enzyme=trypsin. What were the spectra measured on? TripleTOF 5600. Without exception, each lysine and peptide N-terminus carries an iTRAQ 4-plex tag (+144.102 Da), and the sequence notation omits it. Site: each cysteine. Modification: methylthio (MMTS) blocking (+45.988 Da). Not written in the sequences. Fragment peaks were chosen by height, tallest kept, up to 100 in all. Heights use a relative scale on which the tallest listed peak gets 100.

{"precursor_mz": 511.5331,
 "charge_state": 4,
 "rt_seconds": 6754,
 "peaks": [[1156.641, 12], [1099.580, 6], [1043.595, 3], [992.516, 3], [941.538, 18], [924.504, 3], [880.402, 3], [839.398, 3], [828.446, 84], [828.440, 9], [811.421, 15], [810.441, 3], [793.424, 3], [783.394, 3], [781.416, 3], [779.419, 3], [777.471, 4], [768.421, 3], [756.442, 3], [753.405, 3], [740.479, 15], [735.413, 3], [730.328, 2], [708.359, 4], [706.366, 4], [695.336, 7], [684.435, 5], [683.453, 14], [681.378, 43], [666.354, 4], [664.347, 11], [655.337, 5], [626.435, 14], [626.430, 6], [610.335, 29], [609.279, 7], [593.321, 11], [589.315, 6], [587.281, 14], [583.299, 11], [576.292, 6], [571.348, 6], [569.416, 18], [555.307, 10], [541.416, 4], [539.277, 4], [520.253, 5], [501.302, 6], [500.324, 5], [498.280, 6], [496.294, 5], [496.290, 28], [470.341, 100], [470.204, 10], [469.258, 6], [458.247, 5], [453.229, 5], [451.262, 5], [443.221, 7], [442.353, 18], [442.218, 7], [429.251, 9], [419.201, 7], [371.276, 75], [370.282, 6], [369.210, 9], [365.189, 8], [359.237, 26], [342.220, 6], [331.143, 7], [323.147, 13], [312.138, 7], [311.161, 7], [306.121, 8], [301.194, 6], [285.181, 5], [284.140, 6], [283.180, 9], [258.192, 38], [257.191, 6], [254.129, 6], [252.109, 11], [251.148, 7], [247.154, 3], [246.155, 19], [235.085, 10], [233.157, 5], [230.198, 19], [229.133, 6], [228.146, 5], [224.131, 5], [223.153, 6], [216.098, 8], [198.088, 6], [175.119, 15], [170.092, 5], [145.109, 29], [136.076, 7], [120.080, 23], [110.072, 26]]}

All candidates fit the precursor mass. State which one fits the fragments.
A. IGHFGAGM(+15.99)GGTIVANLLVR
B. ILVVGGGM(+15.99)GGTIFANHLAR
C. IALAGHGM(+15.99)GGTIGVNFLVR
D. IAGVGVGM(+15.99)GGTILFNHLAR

B (ILVVGGGM(+15.99)GGTIFANHLAR).

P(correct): 0.99
Assigned peaks: imm H at 110.072, imm F at 120.080, tag ion at 145.109, y1+ at 175.119, int(GGT-H2O) at 198.088, int(GGT) at 216.098, int(HL-CO) at 223.153, y2-H2O+ at 228.146, y2-NH3+ at 229.133, a1+ at 230.198, y2+ at 246.155, int(HL) at 251.148, int(NH) at 252.109, b1+ at 258.192, int(ANH) at 323.147, y3-NH3+ at 342.220, y3+ at 359.237, b2+ at 371.276, a3+ at 442.353, b3+ at 470.341, y4+ at 496.294, a4+ at 541.416, b4+ at 569.416, y5-NH3+ at 593.321, y5+ at 610.335, b5+ at 626.435, y6-NH3+ at 664.347, y6+ at 681.378, b6+ at 683.453, b7+ at 740.479, y7-NH3+ at 811.421, y7+ at 828.446, y8-NH3+ at 924.504, y8+ at 941.538, y10+ at 1099.580, y11+ at 1156.641